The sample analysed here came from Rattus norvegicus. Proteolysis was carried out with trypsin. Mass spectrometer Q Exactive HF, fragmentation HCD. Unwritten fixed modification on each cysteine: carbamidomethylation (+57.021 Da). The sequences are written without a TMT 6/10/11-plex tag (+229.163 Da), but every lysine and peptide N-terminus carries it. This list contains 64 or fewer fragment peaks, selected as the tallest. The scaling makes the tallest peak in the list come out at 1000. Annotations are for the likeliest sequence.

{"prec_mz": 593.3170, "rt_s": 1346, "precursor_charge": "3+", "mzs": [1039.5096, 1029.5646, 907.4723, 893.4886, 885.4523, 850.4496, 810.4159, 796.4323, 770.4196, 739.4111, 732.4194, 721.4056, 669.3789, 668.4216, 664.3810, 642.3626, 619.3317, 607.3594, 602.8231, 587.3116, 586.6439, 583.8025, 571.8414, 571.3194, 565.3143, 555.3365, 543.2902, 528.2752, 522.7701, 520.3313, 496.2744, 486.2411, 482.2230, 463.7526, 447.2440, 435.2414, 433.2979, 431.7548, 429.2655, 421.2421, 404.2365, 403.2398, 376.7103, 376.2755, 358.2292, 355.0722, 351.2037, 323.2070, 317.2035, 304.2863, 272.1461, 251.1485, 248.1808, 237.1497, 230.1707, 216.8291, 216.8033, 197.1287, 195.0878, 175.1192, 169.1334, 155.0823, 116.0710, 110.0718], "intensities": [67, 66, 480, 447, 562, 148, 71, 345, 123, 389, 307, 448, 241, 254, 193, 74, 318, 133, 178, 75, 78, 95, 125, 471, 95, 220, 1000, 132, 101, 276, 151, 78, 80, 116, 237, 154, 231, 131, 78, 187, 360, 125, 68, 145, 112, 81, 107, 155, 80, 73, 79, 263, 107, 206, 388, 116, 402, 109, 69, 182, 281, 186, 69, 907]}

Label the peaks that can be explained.
175.1192 y1 +R, 543.2902 y5, 272.1461 y5++, 642.3626 y6 +V, 739.4111 y7 +P, 796.4323 y8 +G, 893.4886 y9 +P, 447.2440 y9++, 317.2035 b1 +S, 404.2365 b2 +S, 669.3789 b5 +PPA, 770.4196 b6 +T, 885.4523 b7 +D, 1039.5096 b9 +PG, 721.4056 y7-H2O, 587.3116 prec-H2O+++, 351.2037 PGPV internal, 482.2230 PPATD internal, 230.1707 intact tag

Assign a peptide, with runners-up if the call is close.
SSPPATDPGPVPSSPR
Match confidence: confident, 99%

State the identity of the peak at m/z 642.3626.
You are looking at y6 at m/z 642.3626, which corresponds to the last 6 residues (VPSSPR), charge 1+.

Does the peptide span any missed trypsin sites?
None present.

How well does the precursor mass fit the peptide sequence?
The theoretical value, m/z 593.3142, yields a relative error of +4.6 ppm.

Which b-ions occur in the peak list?
b1, b2, b5, b6, b7 and b9.